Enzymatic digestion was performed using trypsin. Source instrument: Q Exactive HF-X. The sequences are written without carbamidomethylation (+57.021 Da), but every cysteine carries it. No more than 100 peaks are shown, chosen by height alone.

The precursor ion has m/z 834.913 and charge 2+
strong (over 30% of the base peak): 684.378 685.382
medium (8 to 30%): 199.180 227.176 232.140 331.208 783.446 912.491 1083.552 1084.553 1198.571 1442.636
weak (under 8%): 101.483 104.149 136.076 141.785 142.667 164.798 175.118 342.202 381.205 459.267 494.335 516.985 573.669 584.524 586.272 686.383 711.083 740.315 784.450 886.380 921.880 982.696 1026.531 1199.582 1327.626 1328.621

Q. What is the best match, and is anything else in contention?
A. ILDEN(+0.98)GNEVPQGAVGR
Confidence in the match: high, 99%

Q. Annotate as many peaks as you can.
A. 684.38 y7, 685.38 y7 M+1, 199.18 a2, 783.45 y8, 1083.55 y11, 1198.57 y12, 232.14 y2, 227.18 b2, 1084.55 y11 M+1, 331.21 y3, 1442.64 y14, 912.49 y9, 459.27 y5, 784.45 y8 M+1, 1026.53 y10, 1328.62 y13 M+1, 342.20 b3, 1327.63 y13, 686.38 y7 M+2, 886.38 b8, 1199.58 y12 M+1, 740.32 b7-NH3, 175.12 y1, 586.27 b5

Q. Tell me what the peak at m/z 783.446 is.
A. m/z 783.446 is assigned as y8, that is, the last 8 residues (VPQGAVGR), charge 1+.